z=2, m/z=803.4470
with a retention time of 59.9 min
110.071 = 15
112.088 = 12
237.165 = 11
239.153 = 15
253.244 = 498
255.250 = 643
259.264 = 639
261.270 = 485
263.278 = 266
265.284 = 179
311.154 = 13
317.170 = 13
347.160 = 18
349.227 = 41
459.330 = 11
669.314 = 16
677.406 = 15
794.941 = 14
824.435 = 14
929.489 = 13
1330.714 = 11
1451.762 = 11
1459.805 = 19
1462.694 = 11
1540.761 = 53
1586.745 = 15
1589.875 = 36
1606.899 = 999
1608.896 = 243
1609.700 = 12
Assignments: 677.406 [y3 +PEK[TMTpro]], 929.489 [b5], 794.941 [prec-NH3²⁺], 110.071 [imm H]
Putative peptide: [TMTpro]-MQVEHPEK[TMTpro]
ID confidence: uncertain
Neutral mass: 1604.879 Da

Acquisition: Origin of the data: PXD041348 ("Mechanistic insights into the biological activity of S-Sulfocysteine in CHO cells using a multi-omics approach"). The sample was prepared from Cricetulus griseus. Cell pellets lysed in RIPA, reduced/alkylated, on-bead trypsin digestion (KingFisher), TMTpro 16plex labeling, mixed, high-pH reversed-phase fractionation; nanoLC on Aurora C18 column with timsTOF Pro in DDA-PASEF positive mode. Conditions of this sample: run type: fraction series; strain: CHO-K1 GS; material: cells; extract: tryptic peptides, high pH reversed-phase fraction; fraction: fraction 2. Proteolytic enzyme: trypsin. Measured on timsTOF Pro.